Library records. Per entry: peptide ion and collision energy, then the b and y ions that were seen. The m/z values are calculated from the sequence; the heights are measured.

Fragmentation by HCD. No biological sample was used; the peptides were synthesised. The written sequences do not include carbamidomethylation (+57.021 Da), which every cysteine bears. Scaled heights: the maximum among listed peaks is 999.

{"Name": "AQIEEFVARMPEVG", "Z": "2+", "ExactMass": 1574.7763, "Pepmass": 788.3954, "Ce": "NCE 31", "mz": [175.108, 200.103, 313.187, 401.203, 442.230, 522.777, 532.244, 571.272, 688.345, 718.341, 759.382, 817.409, 858.450, 1005.519, 1044.547, 1134.561, 1175.588, 1263.604, 1376.688, 1401.683], "abundance": [50, 999, 210, 280, 90, 70, 100, 50, 240, 50, 450, 40, 310, 370, 220, 370, 240, 450, 300, 90], "label": ["y2", "b2", "b3", "y4", "b4", "b9^2", "y5", "b5", "y6", "b6", "y7", "b7", "y8", "y9", "b9", "y10", "b10", "y11", "y12", "b12"]}

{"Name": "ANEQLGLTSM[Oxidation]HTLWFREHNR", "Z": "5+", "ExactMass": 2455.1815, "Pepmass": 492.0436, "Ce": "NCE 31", "mz": [175.119, 186.087, 315.130, 426.221, 429.720, 443.188, 465.906, 514.918, 522.760, 543.928, 555.263, 556.273, 577.611, 579.302, 613.294, 615.306, 629.826, 634.313, 634.649, 698.355, 771.873, 815.389, 865.913], "abundance": [240, 320, 340, 90, 50, 460, 290, 120, 320, 420, 40, 609, 999, 330, 300, 160, 749, 200, 210, 899, 160, 290, 190], "label": ["y1", "b2", "b3", "y3", "y6^2", "b4", "y10^3", "y11^3", "y7^2", "y12^3", "y4", "b5", "y13^3", "y8^2", "b6", "y14^3", "y9^2", "y15^3", "b16^3", "y10^2", "y11^2", "y12^2", "y13^2"]}

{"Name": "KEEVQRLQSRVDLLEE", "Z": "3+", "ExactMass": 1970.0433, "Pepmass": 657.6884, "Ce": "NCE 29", "mz": [148.060, 258.145, 277.103, 385.711, 387.187, 390.187, 503.271, 614.314, 627.849, 679.375, 734.897, 743.405, 791.439, 792.939, 847.981, 857.460, 912.502, 921.981, 960.500], "abundance": [370, 50, 80, 20, 20, 10, 10, 10, 20, 20, 400, 70, 260, 160, 559, 619, 430, 999, 10], "label": ["y1", "b2", "y2", "b6^2", "b3", "y3", "y4", "b5", "b10^2", "y11^2", "b12^2", "y12^2", "b13^2", "y13^2", "b14^2", "y14^2", "b15^2", "y15^2", "y8"]}

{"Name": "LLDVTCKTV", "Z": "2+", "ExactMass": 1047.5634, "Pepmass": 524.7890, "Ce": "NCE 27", "mz": [118.086, 219.134, 227.175, 342.202, 347.229, 441.271, 466.250, 468.247, 507.260, 542.318, 608.307, 702.349, 707.376, 822.403, 830.444, 931.492, 935.487], "abundance": [60, 90, 380, 290, 60, 40, 50, 30, 100, 30, 330, 30, 150, 999, 40, 70, 160], "label": ["y1", "y2", "b2", "b3", "y3", "b4", "b8^2", "y8^2", "y4", "b5", "y5", "b6", "y6", "y7", "b7", "b8", "y8"]}

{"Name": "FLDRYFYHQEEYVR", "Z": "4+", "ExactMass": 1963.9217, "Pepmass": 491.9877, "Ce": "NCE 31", "mz": [175.119, 261.160, 274.187, 412.201, 437.251, 480.730, 530.588, 562.262, 566.293, 568.930, 571.775, 606.625, 635.796, 695.336, 700.325, 717.328, 764.846, 823.394, 960.453, 1005.483], "abundance": [180, 40, 100, 20, 160, 150, 100, 160, 230, 759, 10, 999, 50, 420, 10, 90, 20, 390, 50, 40], "label": ["y1", "b2", "y2", "y6^2", "y3", "y7^2", "y11^3", "y8^2", "y4", "y12^3", "b8^2", "y13^3", "y9^2", "y5", "b10^2", "y10^2", "b11^2", "y6", "y7", "b7"]}

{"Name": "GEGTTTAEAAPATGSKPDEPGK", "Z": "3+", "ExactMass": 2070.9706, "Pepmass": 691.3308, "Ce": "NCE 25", "mz": [187.071, 244.093, 301.187, 345.140, 430.230, 446.188, 592.301, 618.273, 627.820, 642.309, 663.338, 727.860, 747.316, 763.378, 813.902, 864.426, 914.950, 943.461, 1183.595], "abundance": [726, 182, 575, 726, 212, 121, 757, 182, 424, 182, 454, 696, 121, 787, 999, 908, 121, 605, 303], "label": ["b2", "b3", "y3", "b4", "y4", "b5", "y12^2", "b7", "y13^2", "y6", "y14^2", "y15^2", "b8", "y16^2", "y17^2", "y18^2", "y19^2", "y20^2", "y12"]}

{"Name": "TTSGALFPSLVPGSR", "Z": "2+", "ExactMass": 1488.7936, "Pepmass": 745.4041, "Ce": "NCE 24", "mz": [406.735, 416.225, 418.193, 480.269, 515.294, 531.277, 628.378, 644.356, 678.346, 715.410, 812.462, 959.531, 975.515, 1072.615, 1074.583, 1143.652, 1200.674, 1287.706], "abundance": [20, 330, 70, 30, 60, 90, 10, 20, 120, 30, 999, 360, 10, 140, 50, 20, 30, 40], "label": ["y8^2", "y4", "b5", "y9^2", "y5", "b6", "y6", "y13^2", "b7", "y7", "y8", "y9", "b10", "y10", "b11", "y11", "y12", "y13"]}

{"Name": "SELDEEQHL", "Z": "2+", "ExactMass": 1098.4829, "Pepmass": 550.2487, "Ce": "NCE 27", "mz": [217.082, 269.161, 330.166, 385.669, 397.219, 442.211, 445.193, 484.701, 506.733, 526.262, 574.235, 655.305, 770.332, 883.416, 1012.458], "abundance": [999, 140, 120, 10, 50, 200, 50, 10, 10, 120, 20, 250, 739, 939, 10], "label": ["b2", "y2", "b3", "y6^2", "y3", "y7^2", "b4", "b8^2", "y8^2", "y4", "b5", "y5", "y6", "y7", "y8"]}

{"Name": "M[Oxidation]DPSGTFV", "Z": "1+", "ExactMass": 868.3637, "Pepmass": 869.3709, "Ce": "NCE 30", "mz": [263.070, 360.122, 447.154, 605.224, 607.309, 752.292], "abundance": [460, 170, 90, 430, 999, 260], "label": ["b2", "b3", "b4", "b6", "y6", "b7"]}

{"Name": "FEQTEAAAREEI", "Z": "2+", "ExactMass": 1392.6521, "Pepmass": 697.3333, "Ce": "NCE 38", "mz": [132.102, 277.118, 390.187, 405.177, 506.225, 546.288, 617.325, 688.362, 759.400, 888.442, 989.490, 1004.480, 1117.548, 1133.522, 1246.591], "abundance": [80, 430, 20, 130, 20, 180, 370, 609, 999, 699, 889, 90, 340, 20, 60], "label": ["y1", "b2", "y3", "b3", "b4", "y4", "y5", "y6", "y7", "y8", "y9", "b9", "y10", "b10", "y11"]}

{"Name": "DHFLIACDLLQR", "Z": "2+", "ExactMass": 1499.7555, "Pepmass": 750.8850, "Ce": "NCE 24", "mz": [175.119, 253.093, 303.178, 400.162, 416.262, 513.246, 529.346, 624.842, 626.330, 644.373, 693.372, 697.367, 804.403, 857.397, 875.440, 972.424, 988.524, 1085.508, 1101.609, 1198.593, 1248.677, 1326.651], "abundance": [60, 699, 70, 619, 70, 579, 110, 20, 500, 80, 190, 190, 290, 50, 999, 70, 709, 60, 500, 50, 500, 20], "label": ["y1", "b2", "y2", "b3", "y3", "b4", "y4", "y10^2", "b5", "y5", "y11^2", "b6", "y6", "b7", "y7", "b8", "y8", "b9", "y9", "b10", "y10", "b11"]}

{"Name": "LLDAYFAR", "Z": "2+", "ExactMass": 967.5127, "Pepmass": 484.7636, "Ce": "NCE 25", "mz": [175.119, 227.175, 246.156, 342.202, 393.224, 413.239, 428.222, 556.288, 627.325, 742.352, 855.436], "abundance": [10, 230, 10, 80, 60, 20, 20, 120, 150, 999, 130], "label": ["y1", "b2", "y2", "b3", "y3", "b4", "y7^2", "y4", "y5", "y6", "y7"]}

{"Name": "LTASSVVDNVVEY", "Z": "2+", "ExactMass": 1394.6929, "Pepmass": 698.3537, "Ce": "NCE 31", "mz": [182.081, 215.139, 286.176, 311.124, 373.208, 460.240, 509.261, 559.309, 658.377, 773.404, 837.399, 887.447, 986.515, 1085.584], "abundance": [999, 143, 36, 232, 71, 18, 54, 143, 71, 107, 18, 250, 339, 36], "label": ["y1", "b2", "b3", "y2", "b4", "b5", "y4", "b6", "b7", "b8", "y7", "b9", "b10", "b11"]}

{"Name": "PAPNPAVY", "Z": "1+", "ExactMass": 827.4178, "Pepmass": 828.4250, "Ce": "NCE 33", "mz": [169.097, 182.081, 266.150, 281.150, 380.193, 449.239, 477.246, 548.283, 563.282, 647.351, 660.335, 731.372], "abundance": [360, 30, 60, 170, 999, 769, 80, 210, 40, 220, 360, 40], "label": ["b2", "y1", "b3", "y2", "b4", "y4", "b5", "b6", "y5", "b7", "y6", "y7"]}